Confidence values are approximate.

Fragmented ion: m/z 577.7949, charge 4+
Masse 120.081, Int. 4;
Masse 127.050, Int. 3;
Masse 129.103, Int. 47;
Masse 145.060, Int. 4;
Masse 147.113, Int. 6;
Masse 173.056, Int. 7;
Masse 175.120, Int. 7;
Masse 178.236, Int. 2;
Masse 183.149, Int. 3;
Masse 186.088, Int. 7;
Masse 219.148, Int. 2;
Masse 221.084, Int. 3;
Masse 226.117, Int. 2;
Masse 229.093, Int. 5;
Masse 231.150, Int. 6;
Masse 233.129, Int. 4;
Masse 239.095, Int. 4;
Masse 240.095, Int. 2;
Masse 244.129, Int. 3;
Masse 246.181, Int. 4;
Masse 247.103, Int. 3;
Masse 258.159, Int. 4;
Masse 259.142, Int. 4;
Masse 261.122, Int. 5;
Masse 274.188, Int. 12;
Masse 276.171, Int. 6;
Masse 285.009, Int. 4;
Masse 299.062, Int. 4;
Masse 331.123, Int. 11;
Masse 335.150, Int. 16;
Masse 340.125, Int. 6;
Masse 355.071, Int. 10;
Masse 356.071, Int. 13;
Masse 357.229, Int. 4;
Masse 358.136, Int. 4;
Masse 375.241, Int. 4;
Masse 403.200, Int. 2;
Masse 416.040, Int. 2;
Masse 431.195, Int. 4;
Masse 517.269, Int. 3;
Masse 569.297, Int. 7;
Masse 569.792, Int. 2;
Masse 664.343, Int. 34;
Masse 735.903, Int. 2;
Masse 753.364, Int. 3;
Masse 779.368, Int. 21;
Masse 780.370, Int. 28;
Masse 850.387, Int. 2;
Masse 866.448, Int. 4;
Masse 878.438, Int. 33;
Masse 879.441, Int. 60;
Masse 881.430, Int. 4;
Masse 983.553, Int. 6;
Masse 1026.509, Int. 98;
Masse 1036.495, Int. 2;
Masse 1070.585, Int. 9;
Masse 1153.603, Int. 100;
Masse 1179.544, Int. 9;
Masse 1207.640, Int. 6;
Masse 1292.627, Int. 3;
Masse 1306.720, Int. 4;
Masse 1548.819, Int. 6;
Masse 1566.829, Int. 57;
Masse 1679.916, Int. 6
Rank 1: DGVGDGQIPYVHSHEVTEIKK, very likely
Modifications: none; Formula: C101H158N28O34; Theoretical neutral mass: 2307.1495 Da; Precursor mass error: +0.4 ppm; Explained intensity: 21%; Bonds covered: 8 of 20; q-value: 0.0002; From protein: Piwi-like protein Siwi (LOC113497222, A0A7E5VWI4); Observed mass: 2307.150 Da
Peak labels:
129.103	y1-H2O
145.060	a2
147.113	y1
173.056	b2
244.129	a3
983.553	y8
1070.585	y9
1207.640	y10
1306.720	y11
1548.819	y13-H2O
1566.829	y13
1679.916	y14

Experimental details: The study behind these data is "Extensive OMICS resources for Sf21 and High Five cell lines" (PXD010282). Organisms in this study: Spodoptera frugiperda and Trichoplusia ni. Sample details: strain: High Five; material: cells; extract: tryptic peptides, high pH reversed-phase prefractionated; method: MaxQuant Andromeda peak list, HCD FTMS. Enzyme: trypsin. Note that fragments of known charge are reported as if singly charged.